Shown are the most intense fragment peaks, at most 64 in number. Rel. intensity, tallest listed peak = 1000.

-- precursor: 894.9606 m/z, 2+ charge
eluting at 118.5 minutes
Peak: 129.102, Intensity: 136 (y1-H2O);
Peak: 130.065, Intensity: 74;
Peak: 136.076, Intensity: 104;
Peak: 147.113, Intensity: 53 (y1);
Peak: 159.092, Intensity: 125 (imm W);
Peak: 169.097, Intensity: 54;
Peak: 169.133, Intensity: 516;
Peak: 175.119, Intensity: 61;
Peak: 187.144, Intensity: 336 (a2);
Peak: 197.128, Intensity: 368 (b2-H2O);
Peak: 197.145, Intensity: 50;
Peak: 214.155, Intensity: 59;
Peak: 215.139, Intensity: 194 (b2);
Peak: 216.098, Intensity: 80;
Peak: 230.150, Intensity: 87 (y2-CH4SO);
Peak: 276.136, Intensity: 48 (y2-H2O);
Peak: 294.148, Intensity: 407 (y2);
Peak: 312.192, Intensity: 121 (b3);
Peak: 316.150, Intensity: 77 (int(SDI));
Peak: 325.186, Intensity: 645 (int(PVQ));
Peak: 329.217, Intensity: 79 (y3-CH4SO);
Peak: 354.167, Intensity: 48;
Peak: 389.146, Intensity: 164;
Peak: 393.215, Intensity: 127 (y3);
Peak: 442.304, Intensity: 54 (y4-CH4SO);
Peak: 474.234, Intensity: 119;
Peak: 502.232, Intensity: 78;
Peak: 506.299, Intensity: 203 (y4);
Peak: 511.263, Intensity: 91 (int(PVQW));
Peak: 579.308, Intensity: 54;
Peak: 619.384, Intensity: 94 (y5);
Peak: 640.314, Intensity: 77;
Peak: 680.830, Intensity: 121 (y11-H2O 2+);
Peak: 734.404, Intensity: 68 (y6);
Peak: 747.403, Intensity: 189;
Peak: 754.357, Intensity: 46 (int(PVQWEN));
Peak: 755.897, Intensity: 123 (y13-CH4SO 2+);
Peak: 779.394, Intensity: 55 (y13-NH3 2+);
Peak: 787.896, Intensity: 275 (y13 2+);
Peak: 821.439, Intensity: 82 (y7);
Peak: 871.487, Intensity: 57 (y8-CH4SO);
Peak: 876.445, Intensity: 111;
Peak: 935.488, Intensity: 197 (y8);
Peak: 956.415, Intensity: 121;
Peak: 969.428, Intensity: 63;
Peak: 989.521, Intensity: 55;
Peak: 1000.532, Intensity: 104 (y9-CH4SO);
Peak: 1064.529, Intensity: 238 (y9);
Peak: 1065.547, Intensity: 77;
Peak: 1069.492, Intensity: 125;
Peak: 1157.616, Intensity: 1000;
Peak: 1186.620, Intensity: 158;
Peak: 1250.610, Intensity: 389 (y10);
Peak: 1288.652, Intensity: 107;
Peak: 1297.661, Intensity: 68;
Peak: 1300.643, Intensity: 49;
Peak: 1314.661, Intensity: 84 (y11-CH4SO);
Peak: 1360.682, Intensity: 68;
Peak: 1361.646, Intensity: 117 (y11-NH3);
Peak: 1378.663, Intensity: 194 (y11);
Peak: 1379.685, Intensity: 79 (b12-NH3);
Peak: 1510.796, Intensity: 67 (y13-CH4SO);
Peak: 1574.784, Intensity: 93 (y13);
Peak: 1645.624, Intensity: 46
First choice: TLPVQWENSDILVM[+15.9949]K
Certainty: firm
Modifications: oxidation on M14 | Molecular formula: C80H129N19O25S | Calculated mass: 1787.9128 Da | Error: -3.4 ppm

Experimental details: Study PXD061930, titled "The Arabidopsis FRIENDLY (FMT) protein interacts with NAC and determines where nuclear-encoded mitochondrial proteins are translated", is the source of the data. The sample was obtained from Arabidopsis thaliana. Sample details: material: seedlings; time: 8 days growth, 6 h biotin labelling; medium: liquid medium; extract: streptavidin-purified biotinylated proteins, on-bead trypsin digest. Digestion of the proteins employed trypsin. Data acquired on Q Exactive Plus.